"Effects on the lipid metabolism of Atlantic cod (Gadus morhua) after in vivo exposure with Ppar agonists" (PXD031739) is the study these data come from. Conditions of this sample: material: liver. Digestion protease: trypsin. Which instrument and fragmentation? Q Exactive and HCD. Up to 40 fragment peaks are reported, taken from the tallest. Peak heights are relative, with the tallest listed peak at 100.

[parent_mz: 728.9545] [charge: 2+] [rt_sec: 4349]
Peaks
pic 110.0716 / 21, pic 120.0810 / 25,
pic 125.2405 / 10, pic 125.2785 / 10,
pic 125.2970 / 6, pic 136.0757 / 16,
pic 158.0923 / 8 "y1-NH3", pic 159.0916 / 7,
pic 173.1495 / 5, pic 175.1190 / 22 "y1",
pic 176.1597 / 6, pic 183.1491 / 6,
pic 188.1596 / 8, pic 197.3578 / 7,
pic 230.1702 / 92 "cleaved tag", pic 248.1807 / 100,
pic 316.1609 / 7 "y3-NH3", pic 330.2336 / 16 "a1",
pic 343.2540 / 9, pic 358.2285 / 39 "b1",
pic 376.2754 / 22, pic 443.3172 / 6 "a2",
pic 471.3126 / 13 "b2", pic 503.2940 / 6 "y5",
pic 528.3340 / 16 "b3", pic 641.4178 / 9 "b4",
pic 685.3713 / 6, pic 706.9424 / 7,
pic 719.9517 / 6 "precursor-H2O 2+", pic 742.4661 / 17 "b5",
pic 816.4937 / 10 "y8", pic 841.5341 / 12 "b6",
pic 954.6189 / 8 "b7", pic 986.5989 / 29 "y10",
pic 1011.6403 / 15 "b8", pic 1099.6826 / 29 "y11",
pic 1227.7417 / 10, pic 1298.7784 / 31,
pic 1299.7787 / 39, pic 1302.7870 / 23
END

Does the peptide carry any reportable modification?
Yes, it has a TMT 6/10/11-plex tag on the N-terminus.

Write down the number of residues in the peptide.
A total of 12 residues.

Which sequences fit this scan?
1) [TMT6plex]-QLGITVLGIGTR (confidence 0.99)